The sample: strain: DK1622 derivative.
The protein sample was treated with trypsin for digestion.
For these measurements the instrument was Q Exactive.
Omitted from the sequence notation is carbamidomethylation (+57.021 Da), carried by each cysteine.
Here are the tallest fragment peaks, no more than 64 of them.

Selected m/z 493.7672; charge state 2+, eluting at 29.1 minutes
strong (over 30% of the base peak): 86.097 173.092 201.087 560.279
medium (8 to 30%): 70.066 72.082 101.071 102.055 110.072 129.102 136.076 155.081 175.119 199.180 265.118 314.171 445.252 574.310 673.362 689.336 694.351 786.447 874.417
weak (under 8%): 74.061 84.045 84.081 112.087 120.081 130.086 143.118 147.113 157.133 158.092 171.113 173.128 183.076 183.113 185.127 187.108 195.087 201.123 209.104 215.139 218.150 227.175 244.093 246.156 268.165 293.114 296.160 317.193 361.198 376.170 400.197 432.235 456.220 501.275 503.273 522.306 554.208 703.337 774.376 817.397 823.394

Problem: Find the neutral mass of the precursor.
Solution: In daltons, 985.520, from (m/z − 1.00728) × 2.

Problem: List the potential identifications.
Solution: AELLDGAAAR
Est. probability: 99%
Alternatives: none

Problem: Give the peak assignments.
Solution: 175.119 y1+ +R | 246.156 y2+ +A | 317.193 y3+ +A | 445.252 y5+ +GA | 560.279 y6+ +D | 673.362 y7+ +L | 786.447 y8+ +L | 201.087 b2+ +AE | 314.171 b3+ +L | 158.092 y1-NH3+ | 183.076 b2-H2O+ | 296.160 b3-H2O+ | 173.092 a2+ | 199.180 internal LL-CO | 227.175 internal LL | 244.093 internal DGA | 84.045 imm(E-H2O) | 86.097 imm(L/I) | 102.055 imm(E) | 112.087 imm(R-NH3)
Another precursor seems to contribute: LGQDAAAWR/2 at m/z 494.25, with 171.113 b2+ | 361.198 y2+ | 432.235 y3+ | 503.273 y4+ | 574.310 y5+ | 689.336 y6+ | 817.397 y7+ | 874.417 y8+